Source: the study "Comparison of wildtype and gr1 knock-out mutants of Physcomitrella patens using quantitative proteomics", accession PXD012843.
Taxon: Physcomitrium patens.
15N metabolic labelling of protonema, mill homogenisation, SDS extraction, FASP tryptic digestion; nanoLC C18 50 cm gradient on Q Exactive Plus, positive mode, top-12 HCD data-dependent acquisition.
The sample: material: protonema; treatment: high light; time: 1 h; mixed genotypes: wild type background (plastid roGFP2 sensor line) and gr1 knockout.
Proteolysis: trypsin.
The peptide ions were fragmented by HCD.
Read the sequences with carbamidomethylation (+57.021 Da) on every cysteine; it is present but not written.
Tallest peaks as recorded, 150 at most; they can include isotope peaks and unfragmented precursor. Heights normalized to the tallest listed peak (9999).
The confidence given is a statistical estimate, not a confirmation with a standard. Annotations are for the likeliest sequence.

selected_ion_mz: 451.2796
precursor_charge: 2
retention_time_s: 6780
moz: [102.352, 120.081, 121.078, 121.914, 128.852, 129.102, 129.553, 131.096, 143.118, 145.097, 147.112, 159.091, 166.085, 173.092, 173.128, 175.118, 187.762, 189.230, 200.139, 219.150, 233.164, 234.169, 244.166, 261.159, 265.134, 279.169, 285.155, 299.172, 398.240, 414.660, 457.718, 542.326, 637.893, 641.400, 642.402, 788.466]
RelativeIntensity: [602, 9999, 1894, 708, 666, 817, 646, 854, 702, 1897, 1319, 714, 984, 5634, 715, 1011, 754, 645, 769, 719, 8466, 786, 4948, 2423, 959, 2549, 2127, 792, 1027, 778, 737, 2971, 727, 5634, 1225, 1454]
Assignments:
m/z 147.11: y1
m/z 244.17: y2
m/z 542.33: y5
m/z 641.40: y6
m/z 788.47: y7
m/z 261.16: b2
m/z 129.10: y1-H2O
m/z 233.16: a2
m/z 285.16: VGQ internal
m/z 299.17: GQL internal
m/z 398.24: VGQL internal
m/z 120.08: F immonium
m/z 234.17: a2 M+1
m/z 642.40: y6 M+1
Candidates, best first:
* LFVGQLPK (confident, 99%)
Modified residues: none | Molecular formula: C44H72N10O10 | Theoretical neutral mass: 900.5433 Da | Precursor error: +1.5 ppm | Cleavages seen: 5 of 7 | Stretches of unproven order: G4-L6